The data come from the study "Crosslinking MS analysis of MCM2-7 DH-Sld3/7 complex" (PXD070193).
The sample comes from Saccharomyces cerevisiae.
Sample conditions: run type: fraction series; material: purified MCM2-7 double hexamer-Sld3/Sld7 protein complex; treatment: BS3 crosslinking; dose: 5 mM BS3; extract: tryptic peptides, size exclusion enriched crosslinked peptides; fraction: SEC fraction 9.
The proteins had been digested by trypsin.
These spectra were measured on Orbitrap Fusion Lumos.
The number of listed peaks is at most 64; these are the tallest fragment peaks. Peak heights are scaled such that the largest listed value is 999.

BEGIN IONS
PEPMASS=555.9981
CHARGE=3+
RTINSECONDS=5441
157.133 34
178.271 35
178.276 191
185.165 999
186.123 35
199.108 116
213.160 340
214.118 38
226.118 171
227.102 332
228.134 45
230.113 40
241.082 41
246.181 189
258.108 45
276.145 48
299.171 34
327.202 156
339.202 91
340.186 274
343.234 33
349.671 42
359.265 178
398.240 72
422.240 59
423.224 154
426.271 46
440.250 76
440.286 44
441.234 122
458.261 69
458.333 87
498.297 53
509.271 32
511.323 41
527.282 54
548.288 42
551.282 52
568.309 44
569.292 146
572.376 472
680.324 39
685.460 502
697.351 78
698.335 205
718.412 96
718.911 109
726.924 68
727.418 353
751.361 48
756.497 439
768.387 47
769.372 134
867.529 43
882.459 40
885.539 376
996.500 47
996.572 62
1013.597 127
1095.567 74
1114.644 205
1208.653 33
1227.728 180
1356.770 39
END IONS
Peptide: VIPQ[Deamidated]LTQEAINVIVK
Confidence: confident, 98%
Mods: deamidation on Q4; Monoisotopic mass: 1664.9713 Da; Precursor mass error: +0.7 ppm; Share of listed intensity explained: 78%; Source protein: DNA replication licensing factor MCM3 (MCM3, P24279); Species: Saccharomyces cerevisiae; Stretches of unproven order: V1-I2, V14-K15
Peak labels: a2 = 185.17, y6 = 685.46, y5 = 572.38, y7 = 756.50, y8 = 885.54, y13^2 = 727.42, b2 = 213.16, internal-PQ[Deamidated] = 227.10, internal-IPQ[Deamidated] = 340.19, y10 = 1114.64, internal-PQ[Deamidated]LTQE = 698.34, y2 = 246.18, y11 = 1227.73, y3 = 359.27, internal-INV = 327.20, internal-PQ[Deamidated]LTQ = 569.29, y9 = 1013.60, internal-PQ[Deamidated]LT = 441.23, internal-PQ[Deamidated]-CO = 199.11, y13-H2O^2 isotope = 718.91, y13-H2O^2 = 718.41, y4 = 458.33, internal-AINV = 398.24, y9-NH3 = 996.57, y9-H2O^2 = 498.30, internal-NVIV = 426.27, internal-IN = 228.13, internal-QE = 258.11, internal-INVI = 440.29, y8-H2O = 867.53, internal-TQ = 230.11, y12 = 1356.77, internal-NV = 214.12, internal-NV-CO = 186.12, internal-AIN = 299.17, y6^2 = 343.23, b11 = 1208.65